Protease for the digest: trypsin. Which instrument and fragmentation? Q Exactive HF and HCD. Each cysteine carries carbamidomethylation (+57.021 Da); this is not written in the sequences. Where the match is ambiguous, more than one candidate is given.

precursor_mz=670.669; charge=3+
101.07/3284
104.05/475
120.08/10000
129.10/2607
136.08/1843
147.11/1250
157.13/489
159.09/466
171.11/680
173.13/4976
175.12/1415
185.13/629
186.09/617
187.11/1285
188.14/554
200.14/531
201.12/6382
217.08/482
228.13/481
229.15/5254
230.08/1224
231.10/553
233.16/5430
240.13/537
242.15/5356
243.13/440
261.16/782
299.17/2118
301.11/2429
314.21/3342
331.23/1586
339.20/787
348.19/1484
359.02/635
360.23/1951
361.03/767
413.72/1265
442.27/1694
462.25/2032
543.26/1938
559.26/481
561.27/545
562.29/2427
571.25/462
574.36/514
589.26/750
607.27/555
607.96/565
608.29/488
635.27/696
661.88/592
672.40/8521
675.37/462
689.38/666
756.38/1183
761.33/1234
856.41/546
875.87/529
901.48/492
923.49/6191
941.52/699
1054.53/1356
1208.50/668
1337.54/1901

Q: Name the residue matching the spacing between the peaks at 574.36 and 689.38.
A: The match is aspartate (D): gap 115.02, residue mass 115.03.

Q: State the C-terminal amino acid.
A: Lysine (K).

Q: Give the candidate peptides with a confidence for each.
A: LGQAETENLMPHDLINSK (near certain, 99%)

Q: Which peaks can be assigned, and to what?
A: 147.11 -> y1, 348.19 -> y3, 574.36 -> y5, 689.38 -> y6, 413.72 -> y7^2, 923.49 -> y8, 462.25 -> y8^2, 1054.53 -> y9, 756.38 -> y13^2, 856.41 -> y15^2, 171.11 -> b2, 299.17 -> b3, 129.10 -> y1-H2O, 101.07 -> immonium Q, 104.05 -> immonium M